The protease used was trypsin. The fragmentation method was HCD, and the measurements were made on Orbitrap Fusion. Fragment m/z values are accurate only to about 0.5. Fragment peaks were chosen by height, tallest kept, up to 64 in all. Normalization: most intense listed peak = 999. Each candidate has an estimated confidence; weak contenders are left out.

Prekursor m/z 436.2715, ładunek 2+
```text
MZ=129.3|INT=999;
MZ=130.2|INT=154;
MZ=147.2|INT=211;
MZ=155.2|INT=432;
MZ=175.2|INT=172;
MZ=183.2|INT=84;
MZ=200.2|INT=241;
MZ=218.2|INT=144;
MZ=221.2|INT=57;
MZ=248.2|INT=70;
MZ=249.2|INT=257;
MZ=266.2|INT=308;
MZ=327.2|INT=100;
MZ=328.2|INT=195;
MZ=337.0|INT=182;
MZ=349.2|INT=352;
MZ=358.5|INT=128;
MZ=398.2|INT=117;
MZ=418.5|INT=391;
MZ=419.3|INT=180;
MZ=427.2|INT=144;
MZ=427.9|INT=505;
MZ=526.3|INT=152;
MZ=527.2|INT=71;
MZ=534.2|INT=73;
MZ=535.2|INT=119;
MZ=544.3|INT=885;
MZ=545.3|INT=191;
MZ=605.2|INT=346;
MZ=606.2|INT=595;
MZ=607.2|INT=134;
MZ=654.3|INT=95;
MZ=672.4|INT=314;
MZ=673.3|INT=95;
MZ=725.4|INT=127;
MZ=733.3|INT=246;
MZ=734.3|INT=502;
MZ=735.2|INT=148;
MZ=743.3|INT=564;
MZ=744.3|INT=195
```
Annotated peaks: y1 at 147.2, b2-NH3 at 183.2, b2 at 200.2, y2 at 218.2, b3 at 328.2, y6^2 at 337.0, p-H2O^2 at 427.2, b5 at 526.3, y5 at 544.3, y5 isotope at 545.3, b6 at 654.3, y6 at 672.4, y6 isotope at 673.3, b7 at 725.4, y7 at 743.3, y7 isotope at 744.3
Candidate: KAKPTQAK (0.99)
Mods: none; Elemental formula: C38H70N12O11; Precursor mass error: -0.3 ppm; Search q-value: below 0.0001; Order not shown by the fragments: P4-T5